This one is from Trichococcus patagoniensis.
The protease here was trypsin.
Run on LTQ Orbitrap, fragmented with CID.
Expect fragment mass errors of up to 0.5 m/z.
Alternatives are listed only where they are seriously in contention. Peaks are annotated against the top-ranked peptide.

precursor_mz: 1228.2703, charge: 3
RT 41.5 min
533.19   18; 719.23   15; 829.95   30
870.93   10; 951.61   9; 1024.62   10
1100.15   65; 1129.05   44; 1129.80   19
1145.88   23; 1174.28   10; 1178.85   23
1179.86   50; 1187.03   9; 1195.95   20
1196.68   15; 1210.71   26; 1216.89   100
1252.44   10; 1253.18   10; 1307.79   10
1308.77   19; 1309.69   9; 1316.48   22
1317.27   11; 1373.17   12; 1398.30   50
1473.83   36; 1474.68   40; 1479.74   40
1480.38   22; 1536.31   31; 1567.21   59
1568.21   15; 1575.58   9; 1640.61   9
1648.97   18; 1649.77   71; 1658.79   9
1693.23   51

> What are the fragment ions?
533.19 y4, 719.23 y6, 951.61 y16 2+, 1024.62 y26 3+, 1100.15 y28 3+, 1129.05 y29 3+ or b20-H2O 2+, 1145.88 y20 2+ or b30 3+, 1178.85 b21-H2O 2+ or b21-NH3 2+, 1195.95 y21 2+, 1252.44 y22 2+, 1316.48 y23 2+, 1398.30 y24 2+, 1473.83 b26-H2O 2+, 1479.74 y25 2+, 1536.31 y26 2+, 1575.58 b28 2+, 1649.77 y28 2+, 1658.79 y14, 1693.23 y29 2+

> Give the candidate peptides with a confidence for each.
QGISPELYYQITGTTEKDLHVQMESDADERTK (prob. 90%)

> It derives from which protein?
Trigger factor (tig, A0A2T5ILQ5), residues 327 to 358.

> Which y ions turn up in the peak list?
y4, y6, y14, y16, y21, y22, y23, y24, y25, y26, y28 and y29.

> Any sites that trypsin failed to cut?
2 found, after K17 and R30.

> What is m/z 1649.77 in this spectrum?
m/z 1649.77 corresponds to y28 2+, i.e. the last 28 residues (PELYYQITGTTEKDLHVQMESDADERTK), charge 2+.